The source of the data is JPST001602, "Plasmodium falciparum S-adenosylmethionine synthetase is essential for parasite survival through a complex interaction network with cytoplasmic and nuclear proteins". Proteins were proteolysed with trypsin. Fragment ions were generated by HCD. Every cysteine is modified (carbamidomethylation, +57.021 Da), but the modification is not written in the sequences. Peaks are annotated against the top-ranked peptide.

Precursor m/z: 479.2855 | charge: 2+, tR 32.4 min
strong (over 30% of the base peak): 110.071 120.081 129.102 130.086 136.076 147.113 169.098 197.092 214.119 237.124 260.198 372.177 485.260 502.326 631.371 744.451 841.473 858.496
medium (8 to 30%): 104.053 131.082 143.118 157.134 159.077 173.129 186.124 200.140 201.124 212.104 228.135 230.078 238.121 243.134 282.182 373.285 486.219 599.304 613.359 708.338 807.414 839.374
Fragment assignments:
m/z 129.102: y1-18
m/z 130.086: y1-17
m/z 147.113: y1
m/z 186.124: a2
m/z 197.092: b2-17
m/z 200.140: int NI-28
m/z 214.119: b2
m/z 228.135: int NI
m/z 243.134: int IE
m/z 260.198: y2
m/z 372.177: int IEE
m/z 373.285: y3
m/z 485.260: int IEEL
m/z 486.219: int NIEE
m/z 502.326: y4
m/z 613.359: y5-18
m/z 631.371: y5
m/z 744.451: y6
m/z 841.473: y7-17
m/z 858.496: y7
Assignment: VNIEELIK
Est. probability: 0.98
Alternatives: nothing close
Formula: C43H76N10O14
Calculated monoisotopic mass: 956.5542 Da
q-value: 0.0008